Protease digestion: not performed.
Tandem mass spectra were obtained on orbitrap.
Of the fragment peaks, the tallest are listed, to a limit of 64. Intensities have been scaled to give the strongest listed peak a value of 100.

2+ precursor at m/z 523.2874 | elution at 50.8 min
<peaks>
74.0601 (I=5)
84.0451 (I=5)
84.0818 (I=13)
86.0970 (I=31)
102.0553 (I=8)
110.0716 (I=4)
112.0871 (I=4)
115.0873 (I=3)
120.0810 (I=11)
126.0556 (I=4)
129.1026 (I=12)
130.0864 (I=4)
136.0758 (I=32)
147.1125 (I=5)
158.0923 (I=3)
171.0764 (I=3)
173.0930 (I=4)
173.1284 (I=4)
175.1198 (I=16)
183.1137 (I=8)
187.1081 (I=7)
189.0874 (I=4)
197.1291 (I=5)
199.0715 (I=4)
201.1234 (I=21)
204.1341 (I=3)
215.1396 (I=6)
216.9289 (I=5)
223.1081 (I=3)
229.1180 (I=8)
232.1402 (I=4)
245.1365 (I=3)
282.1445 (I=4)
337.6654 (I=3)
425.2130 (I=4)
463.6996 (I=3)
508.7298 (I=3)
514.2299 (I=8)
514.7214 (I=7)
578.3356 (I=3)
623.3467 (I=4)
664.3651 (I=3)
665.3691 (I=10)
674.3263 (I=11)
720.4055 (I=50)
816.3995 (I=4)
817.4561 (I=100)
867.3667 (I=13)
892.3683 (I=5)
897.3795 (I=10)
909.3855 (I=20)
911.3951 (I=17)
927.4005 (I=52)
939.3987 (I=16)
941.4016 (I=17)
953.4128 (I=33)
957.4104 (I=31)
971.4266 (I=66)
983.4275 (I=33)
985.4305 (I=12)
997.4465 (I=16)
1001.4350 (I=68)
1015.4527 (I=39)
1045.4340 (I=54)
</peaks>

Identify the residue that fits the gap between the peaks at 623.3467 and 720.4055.
They sit 97.0588 apart, and that matches proline (P) (residue mass 97.0528).

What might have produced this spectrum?
EVPPVVYSR
Conf.: firm
Next best: none

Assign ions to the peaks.
- 817.4561: y7
- 720.4055: y6
- 136.0758: Imm-Y
- 201.1234: a2
- 175.1198: y1
- 229.1180: b2
- 102.0553: a1
- 84.0451: Imm-E-18
- 623.3467: y5
- 112.0871: Imm-R-17
- 425.2130: y3
- 158.0923: y1-17